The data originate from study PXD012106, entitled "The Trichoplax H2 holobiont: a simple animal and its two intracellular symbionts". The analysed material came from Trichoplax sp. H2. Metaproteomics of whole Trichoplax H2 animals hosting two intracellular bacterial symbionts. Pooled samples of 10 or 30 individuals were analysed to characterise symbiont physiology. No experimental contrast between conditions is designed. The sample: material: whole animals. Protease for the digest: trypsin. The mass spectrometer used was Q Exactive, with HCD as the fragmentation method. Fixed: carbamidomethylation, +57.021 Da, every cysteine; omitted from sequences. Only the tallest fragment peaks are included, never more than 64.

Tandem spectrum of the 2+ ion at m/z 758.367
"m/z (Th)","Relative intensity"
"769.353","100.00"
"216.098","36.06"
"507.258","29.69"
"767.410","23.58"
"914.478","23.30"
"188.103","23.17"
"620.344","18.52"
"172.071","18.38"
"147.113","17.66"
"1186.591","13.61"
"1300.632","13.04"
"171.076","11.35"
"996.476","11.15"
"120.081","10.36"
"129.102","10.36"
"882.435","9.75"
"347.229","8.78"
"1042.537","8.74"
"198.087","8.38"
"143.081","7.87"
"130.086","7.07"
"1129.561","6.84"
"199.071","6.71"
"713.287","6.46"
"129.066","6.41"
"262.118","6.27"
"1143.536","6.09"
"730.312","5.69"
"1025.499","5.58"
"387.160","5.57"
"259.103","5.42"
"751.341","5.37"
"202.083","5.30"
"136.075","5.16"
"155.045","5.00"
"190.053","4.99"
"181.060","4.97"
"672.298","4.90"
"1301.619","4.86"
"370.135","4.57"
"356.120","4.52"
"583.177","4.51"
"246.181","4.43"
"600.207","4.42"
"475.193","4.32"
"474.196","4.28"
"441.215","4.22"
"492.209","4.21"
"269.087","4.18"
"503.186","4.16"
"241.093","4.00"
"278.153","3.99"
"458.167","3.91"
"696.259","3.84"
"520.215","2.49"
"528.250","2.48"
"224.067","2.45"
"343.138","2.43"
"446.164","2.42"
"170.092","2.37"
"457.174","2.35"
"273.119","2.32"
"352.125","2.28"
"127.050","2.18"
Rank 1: NTNGSQFFICTVK (0.99)
Chemical formula: C66H102N18O21S
Matched intensity: 48%
Protein match: Peptidyl-prolyl cis-trans isomerase (TRIADDRAFT_35865, B3RVS0)
Residues: 106-118
Observed mass: 1514.719 Da
Order not shown by the fragments: N1-T2
Annotated peaks:
147.113 → y1
246.181 → y2
347.229 → y3
507.258 → y4
620.344 → y5
767.410 → y6
914.478 → y7
1042.537 → y8
1129.561 → y9
1186.591 → y10
1300.632 → y11
216.098 → b2
387.160 → b4
474.196 → b5
129.102 → y1-H2O
130.086 → y1-NH3
198.087 → b2-H2O
199.071 → b2-NH3
370.135 → b4-NH3
188.103 → a2
273.119 → internal-TNG
120.081 → F immonium
Likely co-fragmented peptide: GNSNFNIPGSSYMK/2 at m/z 758.35, with b2 172.071, b3 259.103, y2 278.153, y3 441.215, b5 520.215, y4 528.250, y6 672.298, y7 769.353, y8 882.435, y9 996.476